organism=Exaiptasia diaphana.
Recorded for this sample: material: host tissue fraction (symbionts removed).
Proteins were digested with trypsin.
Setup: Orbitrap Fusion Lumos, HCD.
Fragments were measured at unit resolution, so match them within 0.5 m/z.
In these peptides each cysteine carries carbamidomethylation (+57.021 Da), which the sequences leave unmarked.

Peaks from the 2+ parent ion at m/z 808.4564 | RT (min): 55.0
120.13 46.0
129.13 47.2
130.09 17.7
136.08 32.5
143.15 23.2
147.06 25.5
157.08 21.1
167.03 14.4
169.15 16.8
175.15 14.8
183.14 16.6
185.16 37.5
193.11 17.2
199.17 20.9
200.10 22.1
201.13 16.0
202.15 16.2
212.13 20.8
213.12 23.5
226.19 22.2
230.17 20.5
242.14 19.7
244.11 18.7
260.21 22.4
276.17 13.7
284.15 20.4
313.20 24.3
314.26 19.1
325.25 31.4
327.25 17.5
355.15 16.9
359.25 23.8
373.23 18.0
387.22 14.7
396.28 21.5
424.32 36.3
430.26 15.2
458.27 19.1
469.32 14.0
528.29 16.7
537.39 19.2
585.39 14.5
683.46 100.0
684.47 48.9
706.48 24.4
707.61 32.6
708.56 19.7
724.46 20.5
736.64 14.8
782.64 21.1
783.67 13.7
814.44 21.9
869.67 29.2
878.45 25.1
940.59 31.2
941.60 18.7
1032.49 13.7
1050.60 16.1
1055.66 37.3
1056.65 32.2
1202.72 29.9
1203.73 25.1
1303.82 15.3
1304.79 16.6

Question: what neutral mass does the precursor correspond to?
1614.898 Da [(m/z − 1.00728) × 2].

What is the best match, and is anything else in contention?
IAQTFDASVPQVVLK
Certainty: 99%

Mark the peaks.
120.13: immonium F; 129.13: y1-H2O; 147.06: y1; 157.08: a2; 167.03: b2-H2O; 185.16: b2; 242.14: y2-H2O; 260.21: y2; 313.20: b3; 359.25: y3; 396.28: b4-H2O; 458.27: y4; 528.29: y10^2+; 683.46: y6; 684.47: y6 isotope; 707.61: y13-H2O^2+; 782.64: y7; 783.67: y7 isotope; 869.67: y8; 940.59: y9; 941.60: y9 isotope; 1055.66: y10; 1202.72: y11; 1203.73: y11 isotope; 1303.82: y12

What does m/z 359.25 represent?
The signal at m/z 359.25 is annotated y3: the last 3 residues (VLK), charge 1+.